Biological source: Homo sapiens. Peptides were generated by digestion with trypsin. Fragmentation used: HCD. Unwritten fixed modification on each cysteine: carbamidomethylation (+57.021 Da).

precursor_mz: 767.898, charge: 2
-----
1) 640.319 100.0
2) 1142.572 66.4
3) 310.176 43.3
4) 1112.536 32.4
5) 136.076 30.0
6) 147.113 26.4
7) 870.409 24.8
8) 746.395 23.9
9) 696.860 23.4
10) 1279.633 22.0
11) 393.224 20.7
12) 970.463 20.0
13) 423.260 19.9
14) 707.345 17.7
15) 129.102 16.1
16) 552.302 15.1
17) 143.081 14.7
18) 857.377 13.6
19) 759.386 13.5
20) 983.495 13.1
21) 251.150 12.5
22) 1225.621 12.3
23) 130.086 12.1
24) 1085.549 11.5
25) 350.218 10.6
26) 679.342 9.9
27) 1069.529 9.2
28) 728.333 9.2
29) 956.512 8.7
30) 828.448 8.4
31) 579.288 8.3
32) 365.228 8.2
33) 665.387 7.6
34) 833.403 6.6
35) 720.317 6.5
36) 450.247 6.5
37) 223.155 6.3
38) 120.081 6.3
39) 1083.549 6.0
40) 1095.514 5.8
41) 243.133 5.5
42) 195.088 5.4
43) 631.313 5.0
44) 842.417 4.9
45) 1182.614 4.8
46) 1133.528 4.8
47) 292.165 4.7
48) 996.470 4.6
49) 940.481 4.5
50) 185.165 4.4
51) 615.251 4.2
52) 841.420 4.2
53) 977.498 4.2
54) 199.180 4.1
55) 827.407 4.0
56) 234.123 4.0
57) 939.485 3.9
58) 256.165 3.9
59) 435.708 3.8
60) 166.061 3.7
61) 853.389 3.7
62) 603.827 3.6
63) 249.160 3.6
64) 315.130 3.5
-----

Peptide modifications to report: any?
Yes, the peptide bears carbamylation on the N-terminus.

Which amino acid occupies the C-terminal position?
It is lysine (K).

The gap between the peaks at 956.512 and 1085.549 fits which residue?
That is a gap of 129.037, so it matches glutamate (E) (residue mass 129.043).

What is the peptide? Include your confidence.
[+43.0058]-VLHGEQYLELYK
Conf.: very high, 99%
Runners-up: -

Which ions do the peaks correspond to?
129.102 = y1-H2O+; 130.086 = y1-NH3+; 136.076 = Y immonium; 143.081 = b1+; 147.113 = y1+; 195.088 = int(HG); 223.155 = int(LH-CO); 243.133 = int(LE); 251.150 = int(LH); 256.165 = b2+; 292.165 = y2-H2O+; 310.176 = y2+; 315.130 = int(GEQ); 365.228 = a3+; 393.224 = b3+; 423.260 = y3+; 435.708 = b7++; 450.247 = b4+; 552.302 = y4+; 579.288 = b5+; 631.313 = y10-H2O++; 640.319 = y10++; 665.387 = y5+; 696.860 = y11++; 707.345 = b6+; 759.386 = precursor-NH3++; 828.448 = y6+; 842.417 = a7+; 853.389 = b7-NH3+; 870.409 = b7+; 939.485 = y7-NH3+; 940.481 = y7-NH3+ isotope; 956.512 = y7+; 983.495 = b8+; 1085.549 = y8+; 1095.514 = b9-NH3+; 1112.536 = b9+; 1142.572 = y9+; 1225.621 = b10+; 1279.633 = y10+

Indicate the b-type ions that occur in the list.
b1, b2, b3, b4, b5, b6, b7, b8, b9 and b10.

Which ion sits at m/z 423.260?
The ion observed at m/z 423.260 is y3+. It represents the last 3 residues (LYK), charge 1+.